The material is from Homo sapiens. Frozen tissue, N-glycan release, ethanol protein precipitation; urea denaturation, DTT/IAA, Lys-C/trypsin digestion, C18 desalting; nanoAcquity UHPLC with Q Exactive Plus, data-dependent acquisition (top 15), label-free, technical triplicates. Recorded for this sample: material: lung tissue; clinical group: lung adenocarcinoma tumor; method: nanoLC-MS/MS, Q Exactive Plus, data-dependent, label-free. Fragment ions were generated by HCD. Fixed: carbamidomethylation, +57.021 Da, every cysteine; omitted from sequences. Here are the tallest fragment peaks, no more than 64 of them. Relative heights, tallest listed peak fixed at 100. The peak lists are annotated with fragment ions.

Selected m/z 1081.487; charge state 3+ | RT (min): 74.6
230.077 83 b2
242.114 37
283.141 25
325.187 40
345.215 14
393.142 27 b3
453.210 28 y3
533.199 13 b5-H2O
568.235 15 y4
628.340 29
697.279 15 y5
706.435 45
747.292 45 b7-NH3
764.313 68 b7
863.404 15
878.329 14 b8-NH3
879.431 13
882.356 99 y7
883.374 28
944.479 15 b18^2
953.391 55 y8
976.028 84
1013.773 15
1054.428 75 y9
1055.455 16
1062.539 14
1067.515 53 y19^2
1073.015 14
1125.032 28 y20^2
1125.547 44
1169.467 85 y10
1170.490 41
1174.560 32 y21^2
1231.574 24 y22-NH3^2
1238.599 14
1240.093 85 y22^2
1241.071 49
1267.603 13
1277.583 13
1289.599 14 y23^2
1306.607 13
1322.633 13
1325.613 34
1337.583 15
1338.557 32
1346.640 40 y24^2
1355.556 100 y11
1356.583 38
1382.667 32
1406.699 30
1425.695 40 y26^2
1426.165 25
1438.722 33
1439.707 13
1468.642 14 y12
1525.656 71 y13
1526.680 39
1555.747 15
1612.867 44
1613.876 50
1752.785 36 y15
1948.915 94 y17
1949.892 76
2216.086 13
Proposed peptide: DNYSANVMVDGKPVNLGLWDTAGQEDYDR - strong, 90%
Monoisotopic mass: 3241.4622 Da
Intensity explained: 54%
Measured neutral mass: 3241.439 Da